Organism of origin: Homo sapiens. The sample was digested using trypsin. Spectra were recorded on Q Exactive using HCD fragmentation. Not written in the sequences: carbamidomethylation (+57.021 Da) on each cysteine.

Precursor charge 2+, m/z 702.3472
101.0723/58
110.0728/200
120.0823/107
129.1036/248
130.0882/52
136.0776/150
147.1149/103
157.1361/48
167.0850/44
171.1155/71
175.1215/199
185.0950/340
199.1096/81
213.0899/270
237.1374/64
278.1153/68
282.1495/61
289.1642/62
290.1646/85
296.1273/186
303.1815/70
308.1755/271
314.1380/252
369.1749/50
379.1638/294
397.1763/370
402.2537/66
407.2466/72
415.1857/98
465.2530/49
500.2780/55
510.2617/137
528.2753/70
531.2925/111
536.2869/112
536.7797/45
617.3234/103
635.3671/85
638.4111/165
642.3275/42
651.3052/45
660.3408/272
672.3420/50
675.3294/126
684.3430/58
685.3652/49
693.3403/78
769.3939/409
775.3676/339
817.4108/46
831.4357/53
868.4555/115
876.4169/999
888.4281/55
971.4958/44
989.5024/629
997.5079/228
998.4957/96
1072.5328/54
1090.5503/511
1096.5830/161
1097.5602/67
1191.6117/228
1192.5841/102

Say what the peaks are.
175.1215: y1 +R
289.1642: y2 +N
402.2537: y3 +I
531.2925: y4 +E
660.3408: y5 +E
775.3676: y6 +D
876.4169: y7 +T
989.5024: y8 +L
1090.5503: y9 +T
1191.6117: y10 +T
213.0899: b2 +DP
314.1380: b3 +T
415.1857: b4 +T
528.2753: b5 +L
642.3275: y5-H2O
971.4958: y8-H2O
1072.5328: y9-H2O
536.7797: y9-H2O 2+
296.1273: b3-H2O
397.1763: b4-H2O
510.2617: b5-H2O
185.0950: a2
500.2780: a5
693.3403: p-H2O 2+
171.1155: internal PT-CO
199.1096: internal PT

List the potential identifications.
DPTTLTDEEINR
Est. probability: 0.99
Other possibilities: -

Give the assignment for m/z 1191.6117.
m/z 1191.6117 is identified as y10, representing the last 10 residues (TTLTDEEINR), charge 1+.